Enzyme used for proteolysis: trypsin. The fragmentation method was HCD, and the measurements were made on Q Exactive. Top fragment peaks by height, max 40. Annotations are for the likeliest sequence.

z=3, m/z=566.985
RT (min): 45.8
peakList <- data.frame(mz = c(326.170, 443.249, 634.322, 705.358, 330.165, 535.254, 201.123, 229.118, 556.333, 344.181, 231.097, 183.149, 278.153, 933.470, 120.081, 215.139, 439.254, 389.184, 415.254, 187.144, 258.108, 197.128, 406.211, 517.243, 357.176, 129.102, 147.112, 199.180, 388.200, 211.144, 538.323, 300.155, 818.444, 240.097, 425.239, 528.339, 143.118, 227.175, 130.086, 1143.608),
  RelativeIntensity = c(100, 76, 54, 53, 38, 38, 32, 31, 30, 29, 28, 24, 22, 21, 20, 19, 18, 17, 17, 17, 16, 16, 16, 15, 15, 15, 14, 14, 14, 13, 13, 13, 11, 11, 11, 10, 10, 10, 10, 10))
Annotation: y1-H2O = 129.102, y1-NH3 = 130.086, y1 = 147.112, int. IP-CO = 183.149, a2 = 187.144, b2-H2O = 197.128, int. EV-CO = 201.123, int. IP = 211.144, b2 = 215.139, int. EV = 229.118, int. TE = 231.097, int. EQ-H2O = 240.097, int. EQ = 258.108, y2 = 278.153, int. DLA = 300.155, b3-H2O = 326.170, int. TEV = 330.165, b3 = 344.181, int. VEQ = 357.176, y3-H2O = 388.200, y3-NH3 = 389.184, y3 = 406.211, a4 = 415.254, b4-H2O = 425.239, int. EVIP = 439.254, b4 = 443.249, y4-H2O = 517.243, a5 = 528.339, y4 = 535.254, b5-H2O = 538.323, b5 = 556.333, y5 = 634.322, y6 = 705.358, y7 = 818.444, y8 = 933.470, y10 = 1143.608
Potential peptides:
1. ITEVIPLDLAVEQMK (prob. 0.99)
Mods: none | Elemental formula: C76H131N17O24S | Theoretical neutral mass: 1697.9274 Da | Share of listed intensity explained: 94% | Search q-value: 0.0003 | Precursor neutral mass: 1697.933 Da | Order not fixed by the main ion series: I1-T2, P6-L7